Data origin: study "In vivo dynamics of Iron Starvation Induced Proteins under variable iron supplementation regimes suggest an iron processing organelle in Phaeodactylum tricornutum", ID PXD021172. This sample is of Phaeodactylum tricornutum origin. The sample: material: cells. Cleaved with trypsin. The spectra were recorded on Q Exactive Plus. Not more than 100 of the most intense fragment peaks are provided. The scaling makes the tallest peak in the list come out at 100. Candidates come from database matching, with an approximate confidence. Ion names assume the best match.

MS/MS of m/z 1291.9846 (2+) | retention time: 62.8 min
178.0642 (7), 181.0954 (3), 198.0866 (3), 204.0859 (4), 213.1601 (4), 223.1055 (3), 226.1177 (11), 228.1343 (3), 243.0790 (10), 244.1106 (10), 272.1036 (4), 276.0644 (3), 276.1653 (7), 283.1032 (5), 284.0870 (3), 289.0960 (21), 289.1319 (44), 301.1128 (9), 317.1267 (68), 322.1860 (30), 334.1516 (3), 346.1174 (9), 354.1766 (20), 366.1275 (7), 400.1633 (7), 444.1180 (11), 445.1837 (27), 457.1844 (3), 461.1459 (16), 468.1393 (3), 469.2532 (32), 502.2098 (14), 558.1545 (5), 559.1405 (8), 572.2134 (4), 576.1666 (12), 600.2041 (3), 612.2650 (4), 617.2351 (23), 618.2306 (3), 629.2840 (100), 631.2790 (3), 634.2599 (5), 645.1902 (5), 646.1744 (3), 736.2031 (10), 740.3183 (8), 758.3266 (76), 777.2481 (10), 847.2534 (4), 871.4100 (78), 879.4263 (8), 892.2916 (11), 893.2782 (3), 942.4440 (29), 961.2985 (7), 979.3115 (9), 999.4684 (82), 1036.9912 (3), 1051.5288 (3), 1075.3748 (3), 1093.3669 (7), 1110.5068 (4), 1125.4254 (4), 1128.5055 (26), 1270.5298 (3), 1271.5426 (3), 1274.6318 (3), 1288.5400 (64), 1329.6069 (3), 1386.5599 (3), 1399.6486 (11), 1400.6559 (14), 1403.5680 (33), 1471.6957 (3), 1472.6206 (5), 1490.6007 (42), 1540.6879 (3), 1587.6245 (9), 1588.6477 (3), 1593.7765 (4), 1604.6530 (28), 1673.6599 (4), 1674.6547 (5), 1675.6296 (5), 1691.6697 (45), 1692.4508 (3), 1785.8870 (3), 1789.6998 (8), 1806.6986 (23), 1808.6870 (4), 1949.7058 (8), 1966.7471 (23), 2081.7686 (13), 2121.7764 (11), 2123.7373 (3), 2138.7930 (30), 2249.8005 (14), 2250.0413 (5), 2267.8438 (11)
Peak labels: 276.0644 (DC[+57.0215] internal) | 289.0960 (C[+57.0215]Q internal) | 289.1319 (a2) | 301.1128 (QGD internal) | 317.1267 (b2) | 322.1860 (y2) | 346.1174 (C[+57.0215]QG internal) | 445.1837 (b3) | 461.1459 (C[+57.0215]QGD internal) | 469.2532 (y3) | 502.2098 (b4) | 600.2041 (b5-17) | 612.2650 (y4-17) | 617.2351 (b5) | 629.2840 (y4) | 740.3183 (y5-18) | 758.3266 (y5) | 871.4100 (y6) | 892.2916 (b7) | 942.4440 (y7) | 961.2985 (b8-18) | 979.3115 (b8) | 999.4684 (y8) | 1093.3669 (b9) | 1110.5068 (y9-18) | 1125.4254 (y19-17(2+)) | 1128.5055 (y9) | 1270.5298 (y10-18) | 1271.5426 (y10-18 M+1) | 1288.5400 (y10) | 1386.5599 (y11-17) | 1403.5680 (y11) | 1490.6007 (y12) | 1587.6245 (y13-17) | 1604.6530 (y13) | 1673.6599 (y14-18) | 1674.6547 (y14-17) | 1691.6697 (y14) | 1806.6986 (y15) | 1949.7058 (y16-17) | 1966.7471 (y16) | 2081.7686 (y17) | 2121.7764 (y18-17) | 2138.7930 (y18) | 2249.8005 (y19-17)
Proposed sequence: [+57.0215]-VC[+57.0215]QGDC[+57.0215]DSNSDC[+57.0215]EGALEC[+57.0215]FFR
Estimated probability: 0.90
Alternative assignments: -
Formula: C101H151N31O41S4; Theoretical neutral mass: 2581.9567 Da; Precursor mass error: -0.8 ppm; Matched intensity: 78%; Bond coverage: 18 of 20; Measured neutral mass: 2581.955 Da; Residues the ladder does not order: V1-C2, F20-R21